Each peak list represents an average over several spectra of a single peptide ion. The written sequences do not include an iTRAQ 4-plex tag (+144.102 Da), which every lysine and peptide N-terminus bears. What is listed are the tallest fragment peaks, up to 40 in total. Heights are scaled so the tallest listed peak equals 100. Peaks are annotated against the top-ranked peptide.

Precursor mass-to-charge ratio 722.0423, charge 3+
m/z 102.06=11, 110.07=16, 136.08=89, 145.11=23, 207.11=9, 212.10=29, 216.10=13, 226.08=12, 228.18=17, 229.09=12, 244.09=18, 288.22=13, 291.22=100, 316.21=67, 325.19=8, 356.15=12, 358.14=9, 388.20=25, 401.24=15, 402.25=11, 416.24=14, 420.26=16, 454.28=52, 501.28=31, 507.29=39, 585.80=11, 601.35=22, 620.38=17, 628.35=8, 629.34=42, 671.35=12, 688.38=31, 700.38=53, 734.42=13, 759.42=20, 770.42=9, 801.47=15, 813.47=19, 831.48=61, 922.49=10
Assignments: {"y1 +K": 291.22, "y2 +E": 420.26, "y3 +S": 507.29, "y4 +L": 620.38, "y5 +N": 734.42, "y6 +P": 831.48, "y6^2": 416.24, "b2 +NE": 388.20, "b3 +I": 501.28, "b4 +Q": 629.34, "b5 +A": 700.38, "b6 +L": 813.47, "y2-H2O": 402.25, "a4": 601.35, "int(PN)": 212.10, "int(NE-CO)": 216.10, "int(NE-H2O)": 226.08, "int(NN)": 229.09, "int(NE)": 244.09, "int(PNL)": 325.19, "int(NNE)": 358.14, "immonium E": 102.06, "immonium Y": 136.08, "intact tag": 145.11}
Best match: NEIQALNNEYPNLSEK
Reliability: near certain, 99%
Elemental formula: C88[13C]6H150N24[15N]2O32; Share of listed intensity explained: 68%; Order not shown by the fragments: N1-E2, N7-Y10

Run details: organism=Plasmodium falciparum. Fragmentation method: HCD.